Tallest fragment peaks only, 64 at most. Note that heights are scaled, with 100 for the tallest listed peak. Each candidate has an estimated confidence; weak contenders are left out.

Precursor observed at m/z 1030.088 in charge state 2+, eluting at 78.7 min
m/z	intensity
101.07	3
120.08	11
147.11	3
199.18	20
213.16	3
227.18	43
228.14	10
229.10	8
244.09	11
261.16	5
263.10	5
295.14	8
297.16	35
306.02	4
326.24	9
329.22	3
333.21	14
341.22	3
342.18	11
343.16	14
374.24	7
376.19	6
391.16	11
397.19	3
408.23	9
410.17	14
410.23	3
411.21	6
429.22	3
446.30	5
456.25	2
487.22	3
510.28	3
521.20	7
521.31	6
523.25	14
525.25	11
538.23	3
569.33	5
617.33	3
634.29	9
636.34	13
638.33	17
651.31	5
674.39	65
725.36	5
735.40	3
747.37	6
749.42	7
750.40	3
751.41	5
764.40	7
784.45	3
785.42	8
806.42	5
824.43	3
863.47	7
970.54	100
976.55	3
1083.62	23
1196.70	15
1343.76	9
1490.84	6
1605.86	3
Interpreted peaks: y1 at 147.11 | y3 at 333.21 | y4 at 446.30 | y6 at 674.39 | y9 at 970.54 | y10 at 1083.62 | y11 at 1196.70 | y13 at 1490.84 | y14 at 1605.86 | b2 at 227.18 | b3 at 326.24 | b5 at 569.33 | b7 at 863.47 | b8 at 976.55 | y7-NH3 at 785.42 | a2 at 199.18 | int. LV at 213.16 | int. VQ at 228.14 | int. PM at 229.10 | int. QD at 244.09 | int. FL at 261.16 | int. DF at 263.10 | int. FF at 295.14 | int. PAQ at 297.16 | int. LVQ at 341.22 | int. PMI at 342.18 | int. VQD at 343.16 | int. FLL at 374.24 | int. QDF at 391.16 | int. FFL at 408.23 | int. DFF at 410.17 | int. PMIS at 429.22 | int. LVQD at 456.25 | int. FFLL at 521.31 | int. DFFL at 523.25 | int. PAQPM at 525.25 | int. QDFF at 538.23 | int. PAQPMI at 638.33 | immonium Q at 101.07 | immonium F at 120.08
Likeliest peptide: LLVQDFFLLPAQPMISVK
Certainty: 0.99
Mods: none | Calculated mass: 2058.1588 Da | Intensity explained: 82% | Backbone bonds with an ion: 11 of 17 | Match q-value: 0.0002 | Taxon: Homo sapiens | Precursor neutral mass: 2058.161 Da | Order not shown by the fragments: P10-Q12, P13-M14, S16-V17

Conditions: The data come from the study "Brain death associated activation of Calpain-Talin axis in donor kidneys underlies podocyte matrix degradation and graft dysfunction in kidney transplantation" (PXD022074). Sample origin: Homo sapiens. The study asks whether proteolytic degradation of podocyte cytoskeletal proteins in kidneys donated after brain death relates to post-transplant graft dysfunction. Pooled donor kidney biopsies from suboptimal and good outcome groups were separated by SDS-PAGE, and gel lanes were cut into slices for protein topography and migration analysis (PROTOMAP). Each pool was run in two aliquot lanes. Sample details: run type: fraction series; material: kidney cortex biopsy, pooled; fraction: gel slice 06. The protein sample was treated with trypsin for digestion. Run on Q Exactive HF.